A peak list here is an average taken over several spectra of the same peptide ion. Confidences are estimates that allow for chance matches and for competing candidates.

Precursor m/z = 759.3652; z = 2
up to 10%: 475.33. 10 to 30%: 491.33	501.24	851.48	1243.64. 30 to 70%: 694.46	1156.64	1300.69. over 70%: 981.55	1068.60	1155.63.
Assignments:
m/z 694.46: y6+
m/z 981.55: y9+ +ISS
m/z 491.33: y9++
m/z 1068.60: y10+ +S
m/z 1155.63: y11+ +S
m/z 475.33: y4-NH3+
m/z 851.48: y8-NH3+
m/z 1156.64: y11+ isotope
Rank 1: FAGSSSISSSDLFGR, 0.90
Modified residues: none
Monoisotopic mass: 1516.7158 Da

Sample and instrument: Sample source (organism): Zea mays. Fragmented using HCD. The fragment scans are low resolution (about ±0.5 m/z).